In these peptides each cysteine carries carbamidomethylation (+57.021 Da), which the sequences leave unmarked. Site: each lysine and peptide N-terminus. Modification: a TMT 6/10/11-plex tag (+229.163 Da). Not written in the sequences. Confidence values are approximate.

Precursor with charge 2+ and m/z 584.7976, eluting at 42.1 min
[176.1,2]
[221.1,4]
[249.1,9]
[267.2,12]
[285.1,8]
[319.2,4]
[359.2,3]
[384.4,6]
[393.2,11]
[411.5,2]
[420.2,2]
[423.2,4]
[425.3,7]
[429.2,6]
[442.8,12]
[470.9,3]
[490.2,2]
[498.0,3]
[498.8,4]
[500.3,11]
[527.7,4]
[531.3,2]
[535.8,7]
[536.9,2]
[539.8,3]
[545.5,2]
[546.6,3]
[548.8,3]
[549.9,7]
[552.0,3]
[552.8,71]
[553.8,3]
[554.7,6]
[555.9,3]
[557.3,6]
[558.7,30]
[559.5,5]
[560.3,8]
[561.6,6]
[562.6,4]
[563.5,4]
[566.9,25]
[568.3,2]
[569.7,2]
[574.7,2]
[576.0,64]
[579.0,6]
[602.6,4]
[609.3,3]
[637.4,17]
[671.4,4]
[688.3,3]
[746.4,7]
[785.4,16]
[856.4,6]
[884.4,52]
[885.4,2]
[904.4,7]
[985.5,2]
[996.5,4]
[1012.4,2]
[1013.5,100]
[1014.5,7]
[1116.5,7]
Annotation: {"285.1": "y2", "429.2": "b2", "557.3": "b3", "671.4": "b4", "785.4": "b5", "884.4": "b6", "1013.5": "b7", "267.2": "y2-H2O", "996.5": "b7-NH3", "856.4": "a6", "985.5": "a7", "576.0": "precursor-H2O²⁺", "885.4": "b6+i", "1014.5": "b7+i"}
Suggested sequence: AQQNNVEH
Reliability: 99%
Elemental formula: C45[13C]4H78N15[15N]O17 | Calculated mass: 1167.5835 Da | Precursor error: -2.5 ppm | Share of listed intensity explained: 45% | Backbone bonds with an ion: 6 of 7 | Observed mass: 1167.581 Da | Termini: one end was not made by the enzyme

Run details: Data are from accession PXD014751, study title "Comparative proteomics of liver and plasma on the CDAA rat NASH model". Species sampled: Rattus norvegicus. Recorded for this sample: strain: Han Wistar (RjHan:WI); time: 12 weeks on diet; diet: CDAA and CSAA animals mixed in one TMT plex. Cleavage enzyme: trypsin. Tandem mass spectra were obtained on Orbitrap Fusion Lumos by means of CID fragmentation. Fragment m/z values are accurate only to about 0.5.